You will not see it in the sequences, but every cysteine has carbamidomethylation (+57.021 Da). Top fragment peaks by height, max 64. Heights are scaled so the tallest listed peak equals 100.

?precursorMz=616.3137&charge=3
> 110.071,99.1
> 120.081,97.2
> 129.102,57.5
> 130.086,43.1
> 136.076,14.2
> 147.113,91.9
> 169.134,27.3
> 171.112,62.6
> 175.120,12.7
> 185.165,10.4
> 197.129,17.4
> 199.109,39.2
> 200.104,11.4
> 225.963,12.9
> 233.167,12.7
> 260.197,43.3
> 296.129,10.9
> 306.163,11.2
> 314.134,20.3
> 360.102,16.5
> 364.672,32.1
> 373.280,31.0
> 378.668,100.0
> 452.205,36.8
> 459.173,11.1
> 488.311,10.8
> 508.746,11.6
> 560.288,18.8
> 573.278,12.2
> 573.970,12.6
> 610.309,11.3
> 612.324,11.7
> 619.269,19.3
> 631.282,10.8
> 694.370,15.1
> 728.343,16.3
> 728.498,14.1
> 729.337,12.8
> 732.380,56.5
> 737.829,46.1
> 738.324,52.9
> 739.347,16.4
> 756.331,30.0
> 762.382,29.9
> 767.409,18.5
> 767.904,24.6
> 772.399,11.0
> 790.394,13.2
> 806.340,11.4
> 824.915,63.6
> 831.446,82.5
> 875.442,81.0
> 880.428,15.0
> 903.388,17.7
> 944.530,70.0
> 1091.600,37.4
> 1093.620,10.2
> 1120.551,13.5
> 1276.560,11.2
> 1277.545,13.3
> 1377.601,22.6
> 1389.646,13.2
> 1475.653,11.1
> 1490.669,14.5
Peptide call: PTDFTGHFLVDEDILK, 0.99
Modified residues: none
Monoisotopic mass: 1845.9149 Da
Bond coverage: 12 of 15
Order not shown by the fragments: F4-G6, D11-E12
Matched peaks:
> 110.071,99.1 (H immonium)
> 120.081,97.2 (F immonium)
> 129.102,57.5 (y1-H2O)
> 130.086,43.1 (y1-NH3)
> 136.076,14.2 (?)
> 147.113,91.9 (y1)
> 169.134,27.3 (?)
> 171.112,62.6 (a2)
> 175.120,12.7 (?)
> 185.165,10.4 (?)
> 197.129,17.4 (?)
> 199.109,39.2 (b2)
> 200.104,11.4 (?)
> 225.963,12.9 (?)
> 233.167,12.7 (?)
> 260.197,43.3 (y2)
> 296.129,10.9 (b3-H2O)
> 306.163,11.2 (?)
> 314.134,20.3 (b3)
> 360.102,16.5 (internal DED)
> 364.672,32.1 (?)
> 373.280,31.0 (y3)
> 378.668,100.0 (b7²⁺)
> 452.205,36.8 (b8²⁺)
> 459.173,11.1 (internal VDED)
> 488.311,10.8 (y4)
> 508.746,11.6 (b9²⁺)
> 560.288,18.8 (?)
> 573.278,12.2 (?)
> 573.970,12.6 (?)
> 610.309,11.3 (precursor-H2O³⁺)
> 612.324,11.7 (?)
> 619.269,19.3 (b6)
> 631.282,10.8 (?)
> 694.370,15.1 (?)
> 728.343,16.3 (?)
> 728.498,14.1 (?)
> 729.337,12.8 (?)
> 732.380,56.5 (y6)
> 737.829,46.1 (b13²⁺)
> 738.324,52.9 (b7-H2O)
> 739.347,16.4 (?)
> 756.331,30.0 (b7)
> 762.382,29.9 (?)
> 767.409,18.5 (y13²⁺)
> 767.904,24.6 (y13²⁺ iso1)
> 772.399,11.0 (?)
> 790.394,13.2 (?)
> 806.340,11.4 (?)
> 824.915,63.6 (y14²⁺)
> 831.446,82.5 (y7)
> 875.442,81.0 (y15²⁺)
> 880.428,15.0 (?)
> 903.388,17.7 (b8)
> 944.530,70.0 (y8)
> 1091.600,37.4 (y9)
> 1093.620,10.2 (?)
> 1120.551,13.5 (?)
> 1276.560,11.2 (?)
> 1277.545,13.3 (?)
> 1377.601,22.6 (?)
> 1389.646,13.2 (?)
> 1475.653,11.1 (?)
> 1490.669,14.5 (?)

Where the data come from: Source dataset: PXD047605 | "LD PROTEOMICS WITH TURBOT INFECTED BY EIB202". Sampled organism(s): Scophthalmus maximus. Experimental condition: material: liver lipid droplets; time: 48 hours post-injection; treatment: PBS injection (control). Proteins were cut into peptides with trypsin. Spectra from Q Exactive HF, fragmentation method HCD.